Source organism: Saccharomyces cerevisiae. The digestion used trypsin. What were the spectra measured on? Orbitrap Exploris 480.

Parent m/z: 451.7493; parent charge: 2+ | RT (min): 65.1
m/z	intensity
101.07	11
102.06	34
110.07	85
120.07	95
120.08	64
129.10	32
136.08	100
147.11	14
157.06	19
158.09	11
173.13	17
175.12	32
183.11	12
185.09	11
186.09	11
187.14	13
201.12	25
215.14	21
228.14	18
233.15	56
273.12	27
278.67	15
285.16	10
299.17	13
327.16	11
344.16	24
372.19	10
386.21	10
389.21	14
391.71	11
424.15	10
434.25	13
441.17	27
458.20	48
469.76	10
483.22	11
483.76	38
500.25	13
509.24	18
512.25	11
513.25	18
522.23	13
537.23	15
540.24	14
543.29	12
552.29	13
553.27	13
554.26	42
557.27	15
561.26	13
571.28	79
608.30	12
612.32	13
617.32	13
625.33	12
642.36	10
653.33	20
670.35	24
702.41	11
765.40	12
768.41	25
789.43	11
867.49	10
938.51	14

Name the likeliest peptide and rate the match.
* INASNAVIT: 99%

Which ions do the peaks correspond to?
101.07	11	unassigned
102.06	34	y1-H2O
110.07	85	unassigned
120.07	95	y1
120.08	64	unassigned
129.10	32	unassigned
136.08	100	unassigned
147.11	14	unassigned
157.06	19	unassigned
158.09	11	unassigned
173.13	17	unassigned
175.12	32	unassigned
183.11	12	unassigned
185.09	11	unassigned
186.09	11	unassigned
187.14	13	unassigned
201.12	25	unassigned
215.14	21	y2-H2O
228.14	18	b2
233.15	56	y2
273.12	27	internal NAS
278.67	15	unassigned
285.16	10	internal NAV
299.17	13	b3
327.16	11	unassigned
344.16	24	internal ASNA
372.19	10	internal SNAV
386.21	10	b4
389.21	14	unassigned
391.71	11	unassigned
424.15	10	unassigned
434.25	13	unassigned
441.17	27	unassigned
458.20	48	unassigned
469.76	10	unassigned
483.22	11	b5-NH3
483.76	38	unassigned
500.25	13	b5
509.24	18	unassigned
512.25	11	unassigned
513.25	18	unassigned
522.23	13	unassigned
537.23	15	unassigned
540.24	14	unassigned
543.29	12	a6
552.29	13	unassigned
553.27	13	b6-H2O
554.26	42	b6-NH3
557.27	15	unassigned
561.26	13	unassigned
571.28	79	b6
608.30	12	unassigned
612.32	13	unassigned
617.32	13	unassigned
625.33	12	unassigned
642.36	10	a7
653.33	20	b7-NH3
670.35	24	b7
702.41	11	unassigned
765.40	12	unassigned
768.41	25	unassigned
789.43	11	unassigned
867.49	10	unassigned
938.51	14	unassigned

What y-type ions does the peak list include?
y1 and y2.

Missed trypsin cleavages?
Zero.